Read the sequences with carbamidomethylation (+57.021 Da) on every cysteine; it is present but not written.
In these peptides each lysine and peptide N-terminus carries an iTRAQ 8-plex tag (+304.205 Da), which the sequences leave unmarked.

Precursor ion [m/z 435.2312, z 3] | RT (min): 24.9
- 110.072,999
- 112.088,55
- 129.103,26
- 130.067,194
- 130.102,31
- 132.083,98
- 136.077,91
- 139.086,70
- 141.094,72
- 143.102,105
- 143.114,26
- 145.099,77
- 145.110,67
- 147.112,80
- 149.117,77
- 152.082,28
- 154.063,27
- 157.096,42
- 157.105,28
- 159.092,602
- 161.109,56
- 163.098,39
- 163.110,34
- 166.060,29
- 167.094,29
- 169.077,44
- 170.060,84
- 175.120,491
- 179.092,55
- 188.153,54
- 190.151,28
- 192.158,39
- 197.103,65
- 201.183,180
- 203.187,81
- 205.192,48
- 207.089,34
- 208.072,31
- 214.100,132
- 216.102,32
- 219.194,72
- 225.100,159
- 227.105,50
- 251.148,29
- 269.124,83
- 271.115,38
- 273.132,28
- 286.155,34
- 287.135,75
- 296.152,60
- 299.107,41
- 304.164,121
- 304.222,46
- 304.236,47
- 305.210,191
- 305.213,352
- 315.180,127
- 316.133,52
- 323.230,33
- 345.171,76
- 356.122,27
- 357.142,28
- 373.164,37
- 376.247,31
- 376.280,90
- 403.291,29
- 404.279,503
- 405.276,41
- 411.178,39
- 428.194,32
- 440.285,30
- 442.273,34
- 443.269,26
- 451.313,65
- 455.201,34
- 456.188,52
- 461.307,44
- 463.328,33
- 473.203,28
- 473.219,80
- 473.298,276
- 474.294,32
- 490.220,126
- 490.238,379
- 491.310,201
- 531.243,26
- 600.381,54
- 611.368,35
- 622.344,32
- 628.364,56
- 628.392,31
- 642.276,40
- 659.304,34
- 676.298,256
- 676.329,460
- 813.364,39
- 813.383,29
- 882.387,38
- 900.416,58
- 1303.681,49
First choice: VSHWWER (99%)
Monoisotopic mass: 1302.6776 Da; Precursor mass error: -4.5 ppm; Bonds covered: 6 of 6; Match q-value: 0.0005; Protein match: Very-long-chain (3R)-3-hydroxyacyl-CoA dehydratase (HACD3, A0ABI7Y8X5); Location: 86-92; Protein's organism: Felis catus
Peak assignments: y1+ (175.12) | y2+ (304.16) | y3+ (490.24) | y4+ (676.33) | y5+ (813.38) | y6+ (900.42) | b1+ (404.28) | b2+ (491.31) | b3+ (628.36) | y2-H2O+ (286.16) | y2-NH3+ (287.14) | y3-NH3+ (473.22) | y4-NH3+ (659.30) | y6-H2O+ (882.39) | b2-H2O+ (473.30) | a1+ (376.28) | a3+ (600.38) | precursor+ (1303.68) | int(SH-CO) (197.10) | int(SH-H2O) (207.09) | int(SH) (225.10) | int(WE) (316.13) | int(WW-CO) (345.17) | int(WW) (373.16) | int(SHW) (411.18) | Imm-H (110.07) | Imm-R-NH3 (112.09) | Imm-W (159.09) | tag ion (305.21)

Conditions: The sample was taken from Felis catus. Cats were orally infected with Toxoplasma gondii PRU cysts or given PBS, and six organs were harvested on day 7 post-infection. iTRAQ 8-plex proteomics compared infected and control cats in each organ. Digestion of the proteins employed trypsin. The mass spectrometer used for acquisition was TripleTOF 5600.